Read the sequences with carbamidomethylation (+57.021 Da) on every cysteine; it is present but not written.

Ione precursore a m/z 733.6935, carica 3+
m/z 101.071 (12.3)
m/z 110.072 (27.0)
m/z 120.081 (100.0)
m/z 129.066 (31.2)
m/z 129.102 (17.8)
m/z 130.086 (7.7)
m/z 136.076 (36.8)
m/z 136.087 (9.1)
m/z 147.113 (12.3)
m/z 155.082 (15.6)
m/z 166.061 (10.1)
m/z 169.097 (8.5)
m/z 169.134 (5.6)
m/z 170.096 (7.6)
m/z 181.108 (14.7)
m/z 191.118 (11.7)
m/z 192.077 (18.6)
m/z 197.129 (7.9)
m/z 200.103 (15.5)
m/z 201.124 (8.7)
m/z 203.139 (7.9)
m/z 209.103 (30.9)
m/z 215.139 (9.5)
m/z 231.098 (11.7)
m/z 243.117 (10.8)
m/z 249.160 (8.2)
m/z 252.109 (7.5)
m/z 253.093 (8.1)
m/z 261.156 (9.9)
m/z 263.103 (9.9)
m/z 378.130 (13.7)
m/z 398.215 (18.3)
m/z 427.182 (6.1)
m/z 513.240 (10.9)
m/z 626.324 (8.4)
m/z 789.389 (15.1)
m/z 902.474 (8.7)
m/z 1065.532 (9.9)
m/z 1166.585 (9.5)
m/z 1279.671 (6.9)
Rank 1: AGAFDDLTELTYLYLDHNK (0.99)
Elemental formula: C100H147N23O33; Mass error: +2.5 ppm; Intensity explained: 71%; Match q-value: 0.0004; Protein match: Chondroadherin (CHAD, A0A9L0TS53); Location: 116-134; Protein's organism: Equus caballus; Precursor neutral mass: 2198.059 Da; Order not fixed by the main ion series: A1-G2, F4-E9
Explained peaks:
mz,ion
120.08,imm. F
136.08,imm. Y
129.07,b2
110.07,imm. H
398.22,y3
129.10,y1-H2O
200.10,b3
789.39,y6
378.13,internal FDD
147.11,y1
101.07,a2
231.10,internal TE
513.24,y4
261.16,y2
1065.53,y8
263.10,internal FD
215.14,internal LT
1166.59,y9
902.47,y7
626.32,y5
253.09,internal DH
197.13,internal LT-H2O
130.09,y1-NH3
252.11,internal HN
1279.67,y10

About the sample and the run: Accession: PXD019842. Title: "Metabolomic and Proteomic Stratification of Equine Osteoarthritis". The sample analysed here came from Equus caballus. Recorded for this sample: material: synovial fluid; extract: ProteoMiner depleted. Proteins were proteolysed with trypsin. Acquisition was done on Q Exactive.